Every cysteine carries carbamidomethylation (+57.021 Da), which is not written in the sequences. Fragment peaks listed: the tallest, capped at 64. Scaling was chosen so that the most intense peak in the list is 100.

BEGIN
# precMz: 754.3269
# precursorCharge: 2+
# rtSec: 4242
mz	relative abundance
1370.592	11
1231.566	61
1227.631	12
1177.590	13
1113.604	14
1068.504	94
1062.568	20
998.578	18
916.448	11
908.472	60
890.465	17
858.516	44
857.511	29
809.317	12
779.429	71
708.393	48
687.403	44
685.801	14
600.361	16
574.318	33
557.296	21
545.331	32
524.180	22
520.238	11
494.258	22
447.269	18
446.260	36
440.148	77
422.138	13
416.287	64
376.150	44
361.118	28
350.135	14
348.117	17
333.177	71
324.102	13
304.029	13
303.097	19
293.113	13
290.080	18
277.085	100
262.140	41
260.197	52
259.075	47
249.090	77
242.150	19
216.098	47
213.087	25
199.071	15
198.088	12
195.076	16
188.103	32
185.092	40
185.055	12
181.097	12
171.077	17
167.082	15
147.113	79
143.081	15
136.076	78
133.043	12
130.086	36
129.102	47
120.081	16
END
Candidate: M[Oxidation]EYCEAYEGVIK
Confidence in the match: 99%
Precursor mass error: +1.4 ppm | Share of listed intensity explained: 60% | Bond coverage: 9 of 11 | Source protein: 2-oxoglutarate-acceptor oxidoreductase subunit OorB (oorB, A0ABN0B8A6) | Order taken from the database: M1-E2, G9-V10
Fragment assignments: b2 277.085, y9 1068.504, y1 147.113, imm. Y 136.076, b3 440.148, a2 249.090, y7 779.429, y4 416.287, y10 1231.566, y8 908.472, y2 260.197, y6 708.393, y1-H2O 129.102, b2-H2O 259.075, b3-CH4SO 376.150, y1-NH3 130.086, y5 545.331, internal-CEA 361.118, b2-CH4SO 213.087, internal-YCEA 524.180, internal-CE 290.080, y8-H2O 890.465, internal-YEG 350.135, internal-EY 293.113, b3-H2O 422.138, internal-YC 324.102, imm. C(cam) 133.043
Apparently also in the isolation window: NTNDGM[Oxidation]GIIQIADK (2+), giving b2 216.098, y2 262.140, y3 333.177, y4 446.260, y5 574.318, y6 687.403, y8 857.511

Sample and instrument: Sample species: Helicobacter cinaedi CCUG 18818 = ATCC BAA-847. Recorded for this sample: strain: ATCC BAA-847. The enzyme used for digestion was trypsin. Run on Q Exactive HF.